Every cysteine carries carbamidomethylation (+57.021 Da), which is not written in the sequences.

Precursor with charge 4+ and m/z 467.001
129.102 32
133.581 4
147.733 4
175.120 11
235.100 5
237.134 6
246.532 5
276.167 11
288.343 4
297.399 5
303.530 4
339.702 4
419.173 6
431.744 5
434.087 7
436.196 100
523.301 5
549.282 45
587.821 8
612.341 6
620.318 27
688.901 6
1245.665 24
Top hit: KNPDRIHALEAALCTR, probability 90%
Modifications: only the fixed ones
Chemical formula: C78H133N27O24S
Theoretical neutral mass: 1863.9737 Da
Matched intensity: 71%
Source protein: Putative CRISPR-associated exonuclease, Cas4 family (NVIE_027860, A0A060HNL8)
Location: 29-44
Protein's organism: Nitrososphaera viennensis
Measured neutral mass: 1863.975 Da
Order not shown by the fragments: K1-L9
Ion assignments:
129.102 32 n/a
133.581 4 n/a
147.733 4 n/a
175.120 11 y1
235.100 5 n/a
237.134 6 n/a
246.532 5 n/a
276.167 11 y2
288.343 4 n/a
297.399 5 n/a
303.530 4 n/a
339.702 4 n/a
419.173 6 y3-NH3
431.744 5 n/a
434.087 7 n/a
436.196 100 y3
523.301 5 b9^2
549.282 45 y4
587.821 8 b10^2
612.341 6 n/a
620.318 27 y5
688.901 6 n/a
1245.665 24 b11

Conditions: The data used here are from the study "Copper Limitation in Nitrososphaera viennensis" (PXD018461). Sample: Nitrososphaera viennensis EN76. The sample: strain: EN76; material: cells; treatment: copper limitation (TETA chelator); time: 13 days; extract: TRIzol protein extract. The digestion used trypsin. Source instrument: Q Exactive Plus. The peak lists were processed by MaxQuant, which moves fragments of known charge to their 1+ m/z.